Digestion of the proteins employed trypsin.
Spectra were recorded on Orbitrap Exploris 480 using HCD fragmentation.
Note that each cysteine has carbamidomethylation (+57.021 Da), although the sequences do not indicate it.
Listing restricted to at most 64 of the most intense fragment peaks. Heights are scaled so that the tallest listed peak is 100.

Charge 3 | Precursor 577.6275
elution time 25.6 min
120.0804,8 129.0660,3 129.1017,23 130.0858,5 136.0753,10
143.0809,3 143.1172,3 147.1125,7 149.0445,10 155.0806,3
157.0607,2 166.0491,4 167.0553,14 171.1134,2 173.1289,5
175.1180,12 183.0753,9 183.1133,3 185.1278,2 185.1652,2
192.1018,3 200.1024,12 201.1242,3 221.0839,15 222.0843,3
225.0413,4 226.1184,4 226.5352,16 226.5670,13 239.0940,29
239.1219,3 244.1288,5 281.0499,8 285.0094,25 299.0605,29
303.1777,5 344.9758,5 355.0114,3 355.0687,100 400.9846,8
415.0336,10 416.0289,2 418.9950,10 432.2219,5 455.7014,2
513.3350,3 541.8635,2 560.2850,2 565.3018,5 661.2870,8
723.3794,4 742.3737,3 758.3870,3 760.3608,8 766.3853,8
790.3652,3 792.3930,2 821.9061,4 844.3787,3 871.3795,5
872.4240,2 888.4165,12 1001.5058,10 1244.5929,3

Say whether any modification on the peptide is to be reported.
No, none to report.

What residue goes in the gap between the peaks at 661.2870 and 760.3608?
gap=99.0738; residue=valine (V); residue mass=99.0684

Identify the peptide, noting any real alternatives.
AQSSLDKLQVNDEQR 99%

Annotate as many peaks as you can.
175.1180  y1
303.1777  y2
432.2219  y3
661.2870  y5
760.3608  y6
888.4165  y7
1001.5058  y8
565.3018  y9^2
766.3853  y13^2
200.1024  b2
871.3795  y7-NH3
821.9061  y14-NH3^2
183.0753  b2-NH3

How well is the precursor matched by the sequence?
Against the calculated m/z of 577.6271, the error is +0.7 ppm.

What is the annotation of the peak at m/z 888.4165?
The m/z 888.4165 peak is y7, meaning the last 7 residues (QVNDEQR), charge 1+.

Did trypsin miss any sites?
1 missed, following K7.